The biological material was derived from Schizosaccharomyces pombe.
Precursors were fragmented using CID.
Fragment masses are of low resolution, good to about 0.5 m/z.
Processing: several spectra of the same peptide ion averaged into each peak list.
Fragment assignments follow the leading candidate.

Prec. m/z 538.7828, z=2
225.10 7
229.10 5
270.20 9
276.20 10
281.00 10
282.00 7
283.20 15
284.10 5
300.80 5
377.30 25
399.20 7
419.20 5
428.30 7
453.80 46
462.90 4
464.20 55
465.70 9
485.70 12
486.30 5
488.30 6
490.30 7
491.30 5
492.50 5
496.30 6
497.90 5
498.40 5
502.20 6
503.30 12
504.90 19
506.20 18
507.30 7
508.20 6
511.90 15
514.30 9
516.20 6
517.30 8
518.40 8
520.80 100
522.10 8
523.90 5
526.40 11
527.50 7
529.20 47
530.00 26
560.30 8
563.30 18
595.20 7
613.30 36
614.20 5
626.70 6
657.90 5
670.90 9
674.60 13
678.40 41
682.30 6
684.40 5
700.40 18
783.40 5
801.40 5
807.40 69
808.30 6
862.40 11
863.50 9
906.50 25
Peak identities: 807.40: y7, 464.20: y4, 453.80: y8(2+), 678.40: y6, 613.30: b6, 906.50: y8, 377.30: y3, 700.40: b7, 563.30: y5, 276.20: y2, 270.20: b3, 514.30: b5, 399.20: b4, 496.30: b5-H2O, 808.30: y7+i, 682.30: b7-H2O, 801.40: b8, 486.30: a5, 783.40: b8-H2O, 614.20: b6+i
Putative peptide: GLVEDVSTTR (very strong)
Mods: none; Share of listed intensity explained: 44%; Backbone bonds with an ion: 7 of 9; From protein: Pre-mRNA-splicing factor cwf10 (cwf10, O94316); Location: 956-965; Order not fixed by the main ion series: G1-L2, T9-R10